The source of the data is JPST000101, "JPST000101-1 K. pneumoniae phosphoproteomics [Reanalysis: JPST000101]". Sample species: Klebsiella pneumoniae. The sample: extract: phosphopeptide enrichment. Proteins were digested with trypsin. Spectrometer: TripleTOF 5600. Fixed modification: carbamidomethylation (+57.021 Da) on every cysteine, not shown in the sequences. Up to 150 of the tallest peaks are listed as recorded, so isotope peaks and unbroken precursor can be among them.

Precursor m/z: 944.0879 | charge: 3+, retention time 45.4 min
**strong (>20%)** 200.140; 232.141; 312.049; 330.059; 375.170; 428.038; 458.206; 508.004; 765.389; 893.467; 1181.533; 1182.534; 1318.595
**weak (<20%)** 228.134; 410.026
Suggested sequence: NLM[+15.9949]TVGEM[+15.9949]SSTSLEHCQQYAALDGR
ID confidence: 90%
Runners-up: none in contention
Modifications: oxidation on M3 and oxidation on M8; Chemical formula: C114H184N34O44S3; Theoretical neutral mass: 2829.2368 Da; Share of listed intensity explained: 59%; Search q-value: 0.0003
Peak labels: 200.140 a2+ | 228.134 b2+ | 232.141 y2+ | 375.170 b3+ | 458.206 b4-H2O+ | 765.389 y7+ | 1181.533 y10+ | 1182.534 y10+ 13C | 1318.595 y11+